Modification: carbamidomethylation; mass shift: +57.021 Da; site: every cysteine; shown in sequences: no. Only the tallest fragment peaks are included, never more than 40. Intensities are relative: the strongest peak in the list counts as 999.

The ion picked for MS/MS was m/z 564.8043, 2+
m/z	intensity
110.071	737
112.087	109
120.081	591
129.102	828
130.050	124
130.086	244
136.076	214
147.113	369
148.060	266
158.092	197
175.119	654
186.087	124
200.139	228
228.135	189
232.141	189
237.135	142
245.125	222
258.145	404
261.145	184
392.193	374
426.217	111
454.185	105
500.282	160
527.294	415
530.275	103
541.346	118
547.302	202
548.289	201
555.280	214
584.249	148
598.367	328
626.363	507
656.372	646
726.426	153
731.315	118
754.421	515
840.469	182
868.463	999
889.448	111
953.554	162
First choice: IREQVQNIE, probability 0.50; alternatively IREQVQNLE, probability 0.50
Measured neutral mass: 1127.594 Da
Peak annotations (best match):
148.060	y1
261.145	y2
527.294	b4
626.363	b5
754.421	b6
868.463	b7
130.050	y1-H2O
598.367	a5
726.426	a6
840.469	a7
112.087	imm R-NH3

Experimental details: The sample was digested using trypsin. Spectra from Orbitrap Exploris 480, fragmentation method HCD.